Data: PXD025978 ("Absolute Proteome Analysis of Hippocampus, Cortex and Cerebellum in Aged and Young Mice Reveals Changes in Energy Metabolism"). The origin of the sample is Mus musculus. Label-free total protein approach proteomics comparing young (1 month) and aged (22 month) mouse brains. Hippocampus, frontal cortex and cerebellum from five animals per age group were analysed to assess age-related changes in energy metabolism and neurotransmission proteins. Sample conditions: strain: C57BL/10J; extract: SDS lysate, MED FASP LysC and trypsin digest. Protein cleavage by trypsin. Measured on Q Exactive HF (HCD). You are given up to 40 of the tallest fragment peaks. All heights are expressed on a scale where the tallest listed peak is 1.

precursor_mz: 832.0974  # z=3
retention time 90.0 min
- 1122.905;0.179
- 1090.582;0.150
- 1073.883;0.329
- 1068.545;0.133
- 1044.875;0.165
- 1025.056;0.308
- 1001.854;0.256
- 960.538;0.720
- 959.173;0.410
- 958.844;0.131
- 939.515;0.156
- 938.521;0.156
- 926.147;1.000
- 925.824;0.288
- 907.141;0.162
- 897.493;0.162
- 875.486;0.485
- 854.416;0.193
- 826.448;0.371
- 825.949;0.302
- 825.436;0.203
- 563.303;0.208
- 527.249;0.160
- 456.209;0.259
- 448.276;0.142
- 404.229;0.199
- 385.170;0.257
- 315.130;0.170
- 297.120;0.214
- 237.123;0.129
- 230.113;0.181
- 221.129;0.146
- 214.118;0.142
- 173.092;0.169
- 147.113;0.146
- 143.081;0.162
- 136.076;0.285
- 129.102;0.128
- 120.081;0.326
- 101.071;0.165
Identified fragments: 136.076 -> imm Y | 173.092 -> a_2 | 297.120 -> b_3-H2O | 315.130 -> b_3 | 825.949 -> y_14²⁺ | 826.448 -> y_14²⁺ isotope | 875.486 -> y_15²⁺ | 960.538 -> y_17²⁺ | 1025.056 -> y_18²⁺ | 1090.582 -> y_19²⁺
Proposed peptide: EANMEGIVTIMGLKPETRYSVR (confidence 0.60)